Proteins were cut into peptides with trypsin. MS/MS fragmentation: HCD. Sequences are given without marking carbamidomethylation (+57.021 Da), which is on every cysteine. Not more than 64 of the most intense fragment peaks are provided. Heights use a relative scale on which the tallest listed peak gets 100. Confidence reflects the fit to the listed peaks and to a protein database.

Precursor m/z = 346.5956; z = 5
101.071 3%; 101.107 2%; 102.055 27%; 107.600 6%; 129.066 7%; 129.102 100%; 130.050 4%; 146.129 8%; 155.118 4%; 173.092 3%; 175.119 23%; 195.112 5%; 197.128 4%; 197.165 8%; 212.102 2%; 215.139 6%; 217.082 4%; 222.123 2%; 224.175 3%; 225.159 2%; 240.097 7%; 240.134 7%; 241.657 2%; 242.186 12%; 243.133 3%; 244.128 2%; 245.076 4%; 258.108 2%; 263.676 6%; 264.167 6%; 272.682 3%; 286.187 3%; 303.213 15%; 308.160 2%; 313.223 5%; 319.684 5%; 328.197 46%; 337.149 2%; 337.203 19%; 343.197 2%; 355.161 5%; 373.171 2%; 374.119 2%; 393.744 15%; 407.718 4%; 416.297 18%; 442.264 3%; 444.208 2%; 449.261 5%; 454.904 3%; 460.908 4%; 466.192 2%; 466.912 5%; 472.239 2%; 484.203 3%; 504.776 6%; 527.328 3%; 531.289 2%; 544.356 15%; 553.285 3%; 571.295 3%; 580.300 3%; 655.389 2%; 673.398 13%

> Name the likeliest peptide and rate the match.
1. KIAEKDEEIEQLKR (99%)

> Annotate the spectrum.
328.197 y5-H2O 2+; 102.055 imm(E); 175.119 y1; 337.203 y5 2+; 416.297 y3; 303.213 y2; 393.744 y6 2+; 544.356 y4; 673.398 y5; 242.186 b2; 240.097 int EQ-H2O; 215.139 int EI-CO; 264.167 y4-NH3 2+; 449.261 y7-H2O 2+; 313.223 b3; 355.161 int EKD-H2O; 407.718 b7 2+; 245.076 int DE; 217.082 int DE-CO; 442.264 b4; 243.133 int EI; 527.328 y4-NH3; 571.295 y9-H2O 2+; 272.682 y4 2+; 224.175 b2-H2O; 286.187 y2-NH3; 580.300 y9 2+; 101.071 imm(Q); 225.159 b2-NH3; 373.171 int EKD; 472.239 b8 2+; 244.128 int KD; 655.389 y5-H2O; 101.107 a1; 258.108 int EQ; 444.208 int AEKD; 343.197 b6 2+; 374.119 int DEE